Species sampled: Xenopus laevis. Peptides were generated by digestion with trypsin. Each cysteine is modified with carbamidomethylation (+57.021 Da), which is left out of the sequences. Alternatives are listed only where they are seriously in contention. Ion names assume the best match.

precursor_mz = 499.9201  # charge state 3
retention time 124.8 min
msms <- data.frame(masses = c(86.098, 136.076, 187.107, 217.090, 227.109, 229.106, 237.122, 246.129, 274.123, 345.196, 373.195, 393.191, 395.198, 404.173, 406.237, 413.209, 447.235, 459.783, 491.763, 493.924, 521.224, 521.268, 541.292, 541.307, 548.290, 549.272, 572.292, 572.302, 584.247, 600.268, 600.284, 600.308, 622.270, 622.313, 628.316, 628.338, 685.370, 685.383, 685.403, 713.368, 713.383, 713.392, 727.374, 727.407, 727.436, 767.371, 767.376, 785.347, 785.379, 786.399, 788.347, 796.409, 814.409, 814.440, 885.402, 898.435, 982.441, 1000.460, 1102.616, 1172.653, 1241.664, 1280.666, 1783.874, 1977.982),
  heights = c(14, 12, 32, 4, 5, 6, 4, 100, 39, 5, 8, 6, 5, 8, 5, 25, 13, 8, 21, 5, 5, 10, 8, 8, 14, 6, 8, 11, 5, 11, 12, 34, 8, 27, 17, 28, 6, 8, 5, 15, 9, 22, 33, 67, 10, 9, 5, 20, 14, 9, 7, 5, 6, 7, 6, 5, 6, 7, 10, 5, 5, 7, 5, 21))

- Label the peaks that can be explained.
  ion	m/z
y4+	406.237
y5+ +D	521.268
y6+ +T	622.313
y7+ +Y	785.379
y7++	393.191
y8+ +I	898.435
b3+ +SCR	404.173
b5+ +PV	600.284
b6+ +I	713.383
y7-H2O+	767.371
a5+	572.302
a6+	685.383
precursor-H2O+++	493.924
Imm-L/I	86.098
Imm-Y	136.076

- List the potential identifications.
  SCRPVIYTDTSAK
Probability correct: 99%